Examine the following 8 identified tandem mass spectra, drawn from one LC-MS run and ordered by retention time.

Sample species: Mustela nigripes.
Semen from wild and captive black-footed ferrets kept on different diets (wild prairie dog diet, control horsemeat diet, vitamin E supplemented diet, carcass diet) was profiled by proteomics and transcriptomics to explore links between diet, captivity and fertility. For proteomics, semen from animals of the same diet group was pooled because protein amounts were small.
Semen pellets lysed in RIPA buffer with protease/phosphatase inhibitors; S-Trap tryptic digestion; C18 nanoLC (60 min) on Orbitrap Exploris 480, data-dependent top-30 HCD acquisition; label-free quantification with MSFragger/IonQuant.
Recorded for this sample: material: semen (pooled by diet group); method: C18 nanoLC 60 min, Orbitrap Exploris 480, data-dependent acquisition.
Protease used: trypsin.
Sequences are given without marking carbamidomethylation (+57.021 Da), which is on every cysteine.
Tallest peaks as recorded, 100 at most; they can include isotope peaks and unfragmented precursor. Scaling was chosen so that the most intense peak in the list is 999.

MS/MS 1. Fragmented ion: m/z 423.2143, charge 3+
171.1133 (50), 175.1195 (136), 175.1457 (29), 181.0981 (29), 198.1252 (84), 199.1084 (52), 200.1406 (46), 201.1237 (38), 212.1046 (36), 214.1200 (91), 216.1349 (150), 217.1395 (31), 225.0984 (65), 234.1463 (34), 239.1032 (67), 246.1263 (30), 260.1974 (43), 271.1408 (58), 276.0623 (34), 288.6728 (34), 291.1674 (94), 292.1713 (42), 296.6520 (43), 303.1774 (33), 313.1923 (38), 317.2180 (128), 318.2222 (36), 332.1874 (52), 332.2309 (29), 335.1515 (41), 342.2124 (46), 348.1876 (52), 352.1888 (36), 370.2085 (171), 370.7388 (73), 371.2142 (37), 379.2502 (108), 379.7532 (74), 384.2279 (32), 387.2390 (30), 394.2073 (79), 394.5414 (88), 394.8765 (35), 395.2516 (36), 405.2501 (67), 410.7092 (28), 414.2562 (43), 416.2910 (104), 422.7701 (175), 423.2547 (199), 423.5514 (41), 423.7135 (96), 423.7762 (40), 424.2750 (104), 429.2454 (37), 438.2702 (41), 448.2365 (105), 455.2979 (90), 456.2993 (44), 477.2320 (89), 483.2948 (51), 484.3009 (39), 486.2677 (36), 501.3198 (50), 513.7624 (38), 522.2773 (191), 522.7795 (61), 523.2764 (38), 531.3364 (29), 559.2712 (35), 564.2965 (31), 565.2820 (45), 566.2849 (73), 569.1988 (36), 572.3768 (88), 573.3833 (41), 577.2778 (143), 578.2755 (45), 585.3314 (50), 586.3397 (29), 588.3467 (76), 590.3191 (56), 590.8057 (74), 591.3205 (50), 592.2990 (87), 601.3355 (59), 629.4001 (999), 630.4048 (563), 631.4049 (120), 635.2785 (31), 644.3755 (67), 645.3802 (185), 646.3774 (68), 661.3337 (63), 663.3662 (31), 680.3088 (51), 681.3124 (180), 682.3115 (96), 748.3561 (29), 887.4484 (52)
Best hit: SHRPNVELCR
How sure: 0.99
Molecular formula: C51H86N20O16S
Share of listed intensity explained: 17%
Observed mass: 1266.621 Da
Fragment ions: y1+ +R 175.1195, y2+ +C 335.1515, y3+ +L 448.2365, y4+ +E 577.2778, y7+ +PNV 887.4484, y8++ +R 522.2773, y9++ +H 590.8057, y9+++ 394.2073, b2+ +SH 225.0984, b5+ +RPN 592.2990, b5++ 296.6520, b7++ +VE 410.7092, y4-H2O+ 559.2712, y8-NH3++ 513.7624, y9+++ isotope 394.5414, y9+++ 2nd isotope 394.8765, y8++ isotope 522.7795, y8++ 2nd isotope 523.2764

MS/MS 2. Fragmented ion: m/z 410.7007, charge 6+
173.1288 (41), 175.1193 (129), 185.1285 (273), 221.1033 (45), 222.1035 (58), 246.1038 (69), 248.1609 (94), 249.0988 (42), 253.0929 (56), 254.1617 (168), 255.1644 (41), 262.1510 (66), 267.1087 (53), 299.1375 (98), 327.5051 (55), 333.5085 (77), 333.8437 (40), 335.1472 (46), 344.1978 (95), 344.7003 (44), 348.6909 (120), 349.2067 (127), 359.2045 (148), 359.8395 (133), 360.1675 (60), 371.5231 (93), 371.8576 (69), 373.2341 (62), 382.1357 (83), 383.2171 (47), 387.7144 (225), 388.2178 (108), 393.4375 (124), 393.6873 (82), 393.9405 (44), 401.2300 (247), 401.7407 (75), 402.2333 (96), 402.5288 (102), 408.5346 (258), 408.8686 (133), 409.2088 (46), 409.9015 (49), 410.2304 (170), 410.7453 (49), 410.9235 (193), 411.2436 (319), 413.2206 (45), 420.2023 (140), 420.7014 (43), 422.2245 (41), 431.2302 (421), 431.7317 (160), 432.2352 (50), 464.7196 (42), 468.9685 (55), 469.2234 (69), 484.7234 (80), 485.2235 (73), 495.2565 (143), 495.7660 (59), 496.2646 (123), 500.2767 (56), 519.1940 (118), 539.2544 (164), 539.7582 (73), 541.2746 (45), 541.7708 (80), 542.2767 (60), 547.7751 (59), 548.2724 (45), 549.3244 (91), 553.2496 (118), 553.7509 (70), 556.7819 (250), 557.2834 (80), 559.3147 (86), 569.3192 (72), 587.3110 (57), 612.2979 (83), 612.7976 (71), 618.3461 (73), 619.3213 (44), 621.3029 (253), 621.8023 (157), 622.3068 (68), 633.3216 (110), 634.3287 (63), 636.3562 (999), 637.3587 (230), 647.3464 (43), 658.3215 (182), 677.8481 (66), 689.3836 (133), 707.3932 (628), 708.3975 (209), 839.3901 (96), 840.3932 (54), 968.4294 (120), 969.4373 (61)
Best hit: RPFWHDEHIEGGHSSTARPSR
How sure: 0.99
Molecular formula: C106H155N37O32
Share of listed intensity explained: 41%
Observed mass: 2458.161 Da
Fragment ions: y1+ +R 175.1193, y2+ +S 262.1510, y3+ +P 359.2045, y6++ +TAR 344.1978, y7++ +S 387.7144, y8++ +S 431.2302, y9+++ +H 333.5085, y11++ +GG 556.7819, y11+++ 371.5231, y12++ +E 621.3029, y13++ +I 677.8481, b2+ +RP 254.1617, b3+ +F 401.2300, b4+ +W 587.3110, b6+ +HD 839.3901, b6++ 420.2023, b7+ +E 968.4294, b7++ 484.7234, b8++ +H 553.2496, y5-NH3+ 569.3192, y8-H2O++ 422.2245, y11-H2O++ 547.7751, y12-H2O++ 612.2979, b3-H2O+ 383.2171, a3+ 373.2341, a4+ 559.3147, internal HDE 382.1357, internal HDEH 519.1940, b2+ isotope 255.1644, y9+++ isotope 333.8437, y6++ isotope 344.7003, y11+++ isotope 371.8576, y7++ isotope 388.2178, b3+ isotope 402.2333, b6++ isotope 420.7014, y8++ isotope 431.7317, y8++ 2nd isotope 432.2352, b7++ isotope 485.2235, y11-H2O++ isotope 548.2724, b8++ isotope 553.7509, y11++ isotope 557.2834, y12-H2O++ isotope 612.7976, y12++ isotope 621.8023, y12++ 2nd isotope 622.3068, b6+ isotope 840.3932, b7+ isotope 969.4373

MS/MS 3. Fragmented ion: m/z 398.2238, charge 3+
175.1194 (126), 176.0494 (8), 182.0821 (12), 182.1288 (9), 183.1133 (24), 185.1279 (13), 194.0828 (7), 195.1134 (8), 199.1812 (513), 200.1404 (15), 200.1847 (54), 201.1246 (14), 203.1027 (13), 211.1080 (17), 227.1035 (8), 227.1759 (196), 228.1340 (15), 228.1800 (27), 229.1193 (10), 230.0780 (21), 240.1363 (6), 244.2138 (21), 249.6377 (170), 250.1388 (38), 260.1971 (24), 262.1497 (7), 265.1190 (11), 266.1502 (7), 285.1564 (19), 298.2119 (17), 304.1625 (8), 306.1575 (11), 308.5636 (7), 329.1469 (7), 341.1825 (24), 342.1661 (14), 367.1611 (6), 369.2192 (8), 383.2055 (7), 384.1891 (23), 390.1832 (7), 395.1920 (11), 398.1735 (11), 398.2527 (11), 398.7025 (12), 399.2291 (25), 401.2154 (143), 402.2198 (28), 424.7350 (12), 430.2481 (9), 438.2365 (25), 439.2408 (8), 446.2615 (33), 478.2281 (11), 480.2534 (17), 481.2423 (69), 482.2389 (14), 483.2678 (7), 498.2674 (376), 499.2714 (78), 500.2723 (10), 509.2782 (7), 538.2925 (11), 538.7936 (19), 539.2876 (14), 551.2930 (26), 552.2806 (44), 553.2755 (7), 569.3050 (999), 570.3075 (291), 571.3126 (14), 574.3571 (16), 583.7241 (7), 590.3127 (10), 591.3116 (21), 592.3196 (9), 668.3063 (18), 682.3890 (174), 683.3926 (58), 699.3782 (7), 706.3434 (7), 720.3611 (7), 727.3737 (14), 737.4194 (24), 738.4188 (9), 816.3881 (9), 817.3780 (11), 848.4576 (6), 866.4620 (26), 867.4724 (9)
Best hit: VQVEYKGEIK
How sure: 0.90
Molecular formula: C54H89N13O17
Share of listed intensity explained: 6%
Observed mass: 1191.650 Da
Fragment ions: y2+ +IK 260.1971, y4+ +GE 446.2615, y5+ +K 574.3571, y6+ +Y 737.4194, y7+ +E 866.4620, y8++ +V 483.2678, b2+ +VQ 228.1340, y7-H2O+ 848.4576, y9-H2O++ 538.2925, b2-NH3+ 211.1080, b4-H2O+ 438.2365, a2+ 200.1404, b4-H2O+ isotope 439.2408, y6+ isotope 738.4188, y7+ isotope 867.4724

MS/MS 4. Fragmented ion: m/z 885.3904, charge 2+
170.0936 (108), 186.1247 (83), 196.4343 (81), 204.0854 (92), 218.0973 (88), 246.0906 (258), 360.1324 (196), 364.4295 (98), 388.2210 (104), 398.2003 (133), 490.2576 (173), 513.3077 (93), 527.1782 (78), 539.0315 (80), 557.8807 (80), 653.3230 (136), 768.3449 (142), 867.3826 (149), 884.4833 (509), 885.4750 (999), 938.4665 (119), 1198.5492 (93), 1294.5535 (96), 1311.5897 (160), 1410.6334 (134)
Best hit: NMNVNSGDGIDYSQQK
How sure: 0.90
Molecular formula: C71H112N22O29S
Share of listed intensity explained: 35%
Observed mass: 1768.766 Da
Fragment ions: y4+ 490.2576, y5+ +Y 653.3230, y6+ +D 768.3449, y8+ +GI 938.4665, y12+ 1311.5897, y13+ +V 1410.6334, b2+ +NM 246.0906, b3+ +N 360.1324, y12-NH3+ 1294.5535, a2+ 218.0973

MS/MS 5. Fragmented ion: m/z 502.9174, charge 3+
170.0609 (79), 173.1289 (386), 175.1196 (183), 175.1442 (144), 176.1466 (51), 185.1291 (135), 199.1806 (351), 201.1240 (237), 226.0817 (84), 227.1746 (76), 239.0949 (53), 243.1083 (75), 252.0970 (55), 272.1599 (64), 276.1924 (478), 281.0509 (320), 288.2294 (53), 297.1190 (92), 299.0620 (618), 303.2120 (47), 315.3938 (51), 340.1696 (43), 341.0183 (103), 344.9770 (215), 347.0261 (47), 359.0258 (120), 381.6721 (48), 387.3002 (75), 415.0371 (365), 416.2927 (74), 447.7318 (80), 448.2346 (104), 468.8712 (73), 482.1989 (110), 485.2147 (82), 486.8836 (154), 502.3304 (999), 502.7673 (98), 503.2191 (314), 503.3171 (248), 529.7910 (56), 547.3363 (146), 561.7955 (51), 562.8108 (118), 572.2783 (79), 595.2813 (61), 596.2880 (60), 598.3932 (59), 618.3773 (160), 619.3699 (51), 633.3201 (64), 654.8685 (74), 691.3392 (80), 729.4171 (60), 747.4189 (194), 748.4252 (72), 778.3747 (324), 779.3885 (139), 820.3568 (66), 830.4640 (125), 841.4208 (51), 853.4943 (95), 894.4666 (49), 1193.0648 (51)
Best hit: QNAADIM[Oxidation]EAMLKR
How sure: 0.99
Molecular formula: C61H107N19O21S2
Share of listed intensity explained: 17%
Observed mass: 1505.730 Da
Fragment ions: y1+ +R 175.1196, y2+ +K 303.2120, y3+ +L 416.2927, y4+ +M 547.3363, y5+ +A 618.3773, y6+ +E 747.4189, y7+ +M[Oxidation] 894.4666, y7++ 447.7318, y9++ +DI 561.7955, b2+ +QN 243.1083, y6-H2O+ 729.4171, y9-CH4SO++ 529.7910, b2-NH3+ 226.0817, b3-NH3+ 297.1190, b5-H2O+ 482.1989, b6-H2O+ 595.2813, y6+ isotope 748.4252

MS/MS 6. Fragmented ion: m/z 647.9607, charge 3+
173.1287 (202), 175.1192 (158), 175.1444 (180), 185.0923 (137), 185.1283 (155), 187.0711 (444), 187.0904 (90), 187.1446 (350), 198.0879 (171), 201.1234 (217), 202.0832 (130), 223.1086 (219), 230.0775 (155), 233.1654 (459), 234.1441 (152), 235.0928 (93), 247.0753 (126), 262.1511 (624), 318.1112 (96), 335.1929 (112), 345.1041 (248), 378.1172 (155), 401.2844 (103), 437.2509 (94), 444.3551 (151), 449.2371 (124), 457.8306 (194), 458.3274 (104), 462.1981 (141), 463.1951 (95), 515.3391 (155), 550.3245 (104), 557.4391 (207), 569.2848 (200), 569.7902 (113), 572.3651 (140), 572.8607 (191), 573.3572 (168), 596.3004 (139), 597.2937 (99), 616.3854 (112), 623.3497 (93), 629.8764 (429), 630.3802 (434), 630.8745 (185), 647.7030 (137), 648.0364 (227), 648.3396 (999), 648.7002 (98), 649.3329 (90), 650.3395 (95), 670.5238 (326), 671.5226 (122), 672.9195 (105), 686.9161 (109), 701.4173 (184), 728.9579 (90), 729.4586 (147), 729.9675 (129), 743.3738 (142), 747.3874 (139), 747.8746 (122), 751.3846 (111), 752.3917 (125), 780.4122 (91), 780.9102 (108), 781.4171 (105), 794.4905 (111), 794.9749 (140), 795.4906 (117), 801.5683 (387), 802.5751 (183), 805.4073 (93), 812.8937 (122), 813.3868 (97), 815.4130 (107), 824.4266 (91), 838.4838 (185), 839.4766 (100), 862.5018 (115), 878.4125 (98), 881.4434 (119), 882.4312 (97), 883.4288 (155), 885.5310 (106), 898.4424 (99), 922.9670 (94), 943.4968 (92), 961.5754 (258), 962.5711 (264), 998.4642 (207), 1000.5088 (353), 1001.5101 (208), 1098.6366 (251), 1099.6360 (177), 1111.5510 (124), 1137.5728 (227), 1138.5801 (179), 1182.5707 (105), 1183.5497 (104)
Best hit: GEMMDLQHGSLFFNTSK
How sure: 0.90
Molecular formula: C84H128N22O27S2
Share of listed intensity explained: 16%
Observed mass: 1940.860 Da
Fragment ions: y2+ +SK 234.1441, y3+ +T 335.1929, y4+ +N 449.2371, y5+ +F 596.3004, y6+ +F 743.3738, y8+ +SL 943.4968, y9+ +G 1000.5088, y10+ +H 1137.5728, y10++ 569.2848, y14++ 812.8937, y15++ +M 878.4125, b2+ +GE 187.0711, b3+ +M 318.1112, y10++ isotope 569.7902, y9+ isotope 1001.5101, y10+ isotope 1138.5801

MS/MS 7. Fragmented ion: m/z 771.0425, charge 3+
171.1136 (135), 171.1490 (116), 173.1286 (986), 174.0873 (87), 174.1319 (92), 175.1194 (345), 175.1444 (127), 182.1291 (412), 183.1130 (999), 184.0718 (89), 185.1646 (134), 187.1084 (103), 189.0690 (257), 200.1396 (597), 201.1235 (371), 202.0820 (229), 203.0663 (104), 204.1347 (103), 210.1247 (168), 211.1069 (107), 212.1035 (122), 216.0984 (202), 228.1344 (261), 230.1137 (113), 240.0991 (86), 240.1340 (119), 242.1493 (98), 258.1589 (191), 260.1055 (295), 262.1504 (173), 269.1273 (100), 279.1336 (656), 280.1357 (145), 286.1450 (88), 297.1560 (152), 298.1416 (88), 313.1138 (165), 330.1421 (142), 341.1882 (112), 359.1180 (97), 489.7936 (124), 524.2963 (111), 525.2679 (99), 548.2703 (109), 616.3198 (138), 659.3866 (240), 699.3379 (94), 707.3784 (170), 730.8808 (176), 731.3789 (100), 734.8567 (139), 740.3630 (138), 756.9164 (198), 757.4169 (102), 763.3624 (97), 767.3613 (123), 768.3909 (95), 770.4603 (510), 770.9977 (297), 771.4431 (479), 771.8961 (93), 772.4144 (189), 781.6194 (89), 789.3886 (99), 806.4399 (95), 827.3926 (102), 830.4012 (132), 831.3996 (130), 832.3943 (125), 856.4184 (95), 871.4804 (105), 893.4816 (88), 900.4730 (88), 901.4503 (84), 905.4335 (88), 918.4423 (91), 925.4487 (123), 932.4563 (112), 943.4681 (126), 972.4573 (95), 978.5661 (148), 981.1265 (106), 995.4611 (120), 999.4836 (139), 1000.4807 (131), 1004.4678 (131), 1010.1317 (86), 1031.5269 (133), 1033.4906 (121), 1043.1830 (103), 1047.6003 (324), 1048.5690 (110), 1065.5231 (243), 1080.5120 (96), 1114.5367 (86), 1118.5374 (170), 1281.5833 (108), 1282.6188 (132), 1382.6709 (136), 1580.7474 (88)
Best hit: GMAIGIDLGTTYSCVGVFQHGK
How sure: 0.90
Molecular formula: C101H159N27O31S2
Share of listed intensity explained: 11%
Observed mass: 2310.106 Da
Fragment ions: y2+ +GK 204.1347, y3+ +H 341.1882, y5+ +FQ 616.3198, y8+ +VGV 871.4804, y9+ +C 1031.5269, y10+ +S 1118.5374, y11+ +Y 1281.5833, y12+ +T 1382.6709, y15++ +LGT 827.3926, b2+ +GM 189.0690, b3+ +A 260.1055, y2-NH3+ 187.1084, y17-H2O++ 932.4563

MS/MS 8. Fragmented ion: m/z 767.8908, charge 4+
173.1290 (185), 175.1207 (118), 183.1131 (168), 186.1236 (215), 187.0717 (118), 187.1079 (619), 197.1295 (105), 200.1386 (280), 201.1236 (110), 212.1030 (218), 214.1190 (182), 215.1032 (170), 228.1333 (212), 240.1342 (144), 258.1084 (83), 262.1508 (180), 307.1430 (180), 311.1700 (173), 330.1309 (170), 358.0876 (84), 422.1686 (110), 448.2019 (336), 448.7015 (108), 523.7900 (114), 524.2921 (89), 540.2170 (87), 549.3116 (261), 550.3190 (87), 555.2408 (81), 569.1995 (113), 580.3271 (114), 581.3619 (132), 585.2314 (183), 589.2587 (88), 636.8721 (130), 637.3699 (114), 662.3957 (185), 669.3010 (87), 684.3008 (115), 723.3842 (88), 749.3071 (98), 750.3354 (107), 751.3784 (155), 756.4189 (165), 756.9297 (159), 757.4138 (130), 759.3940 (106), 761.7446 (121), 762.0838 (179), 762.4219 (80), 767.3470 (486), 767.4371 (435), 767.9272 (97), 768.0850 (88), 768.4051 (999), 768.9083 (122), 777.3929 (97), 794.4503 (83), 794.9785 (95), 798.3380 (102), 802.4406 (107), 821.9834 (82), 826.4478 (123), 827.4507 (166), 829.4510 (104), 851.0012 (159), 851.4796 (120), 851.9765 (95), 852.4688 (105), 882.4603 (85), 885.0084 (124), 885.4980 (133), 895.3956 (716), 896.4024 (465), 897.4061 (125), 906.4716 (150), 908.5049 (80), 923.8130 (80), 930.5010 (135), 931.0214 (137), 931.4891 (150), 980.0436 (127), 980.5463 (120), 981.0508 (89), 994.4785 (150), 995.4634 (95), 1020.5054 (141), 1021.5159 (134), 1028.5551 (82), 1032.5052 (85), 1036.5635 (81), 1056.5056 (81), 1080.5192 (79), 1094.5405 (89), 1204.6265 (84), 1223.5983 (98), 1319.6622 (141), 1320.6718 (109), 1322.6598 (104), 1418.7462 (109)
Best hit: DVDAAYMSKVELEAKVDALNDEINFLR
How sure: 0.90
Molecular formula: C134H214N34O46S
Share of listed intensity explained: 17%
Observed mass: 3067.534 Da
Fragment ions: y1+ +R 175.1207, y4+ +NFL 549.3116, y5+ +I 662.3957, y7+ +DE 906.4716, y8+ +N 1020.5054, y10+ +AL 1204.6265, y11+ +D 1319.6622, y12+ +V 1418.7462, y16++ 930.5010, b2+ +DV 215.1032, b3+ +D 330.1309, b10+ 1080.5192, a2+ 187.1079, y4+ isotope 550.3190, y8+ isotope 1021.5159, y11+ isotope 1320.6718